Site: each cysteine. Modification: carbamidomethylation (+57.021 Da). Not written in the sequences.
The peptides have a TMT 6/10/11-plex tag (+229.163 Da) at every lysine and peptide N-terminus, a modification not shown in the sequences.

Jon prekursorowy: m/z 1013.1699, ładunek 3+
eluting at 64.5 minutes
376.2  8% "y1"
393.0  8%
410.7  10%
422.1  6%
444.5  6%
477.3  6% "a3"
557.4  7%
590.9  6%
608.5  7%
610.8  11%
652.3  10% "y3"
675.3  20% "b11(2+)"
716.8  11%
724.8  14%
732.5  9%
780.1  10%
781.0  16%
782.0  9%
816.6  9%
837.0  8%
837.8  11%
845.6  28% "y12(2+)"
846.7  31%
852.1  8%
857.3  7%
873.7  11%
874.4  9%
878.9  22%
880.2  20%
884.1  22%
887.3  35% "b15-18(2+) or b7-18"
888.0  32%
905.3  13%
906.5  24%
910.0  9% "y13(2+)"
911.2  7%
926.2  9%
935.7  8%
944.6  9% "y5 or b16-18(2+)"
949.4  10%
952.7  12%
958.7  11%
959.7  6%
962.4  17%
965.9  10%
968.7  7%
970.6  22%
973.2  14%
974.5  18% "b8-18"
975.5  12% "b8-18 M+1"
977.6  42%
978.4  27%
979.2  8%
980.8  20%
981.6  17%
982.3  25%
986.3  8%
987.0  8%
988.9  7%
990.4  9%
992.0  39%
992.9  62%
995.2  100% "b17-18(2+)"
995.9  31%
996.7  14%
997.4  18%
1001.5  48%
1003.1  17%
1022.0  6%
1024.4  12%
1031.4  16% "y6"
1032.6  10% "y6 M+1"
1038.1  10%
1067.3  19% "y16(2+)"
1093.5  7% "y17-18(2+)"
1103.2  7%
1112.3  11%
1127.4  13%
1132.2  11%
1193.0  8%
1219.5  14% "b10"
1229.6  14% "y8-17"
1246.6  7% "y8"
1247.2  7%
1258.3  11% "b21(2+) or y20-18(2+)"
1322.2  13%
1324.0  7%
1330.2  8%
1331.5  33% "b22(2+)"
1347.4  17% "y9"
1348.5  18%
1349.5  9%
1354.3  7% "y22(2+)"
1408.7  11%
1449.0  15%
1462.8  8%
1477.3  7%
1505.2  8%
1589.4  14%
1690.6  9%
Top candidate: TSSLESASNIELQTTNTSYEEM(ox)K [secure, 99%]
Mods: oxidation on M22
Theoretical neutral mass: 3036.4851 Da
Share of listed intensity explained: 27%
Bond coverage: 9 of 22
Taxon: Homo sapiens
Neutral mass: 3036.488 Da

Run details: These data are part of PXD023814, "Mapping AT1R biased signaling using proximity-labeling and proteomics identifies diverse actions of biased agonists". The sample under study is from Homo sapiens. Conditions of this sample: material: cells (streptavidin-enriched proximity-labeled proteins); genotype: doxycycline-inducible AT1R-APEX overexpression; extract: biotin-streptavidin enrichment; method: TMT multiplexed labeling, Orbitrap. Enzyme used for proteolysis: trypsin. Method used for fragmentation: CID. MS2 resolution: low (0.5 m/z tolerance).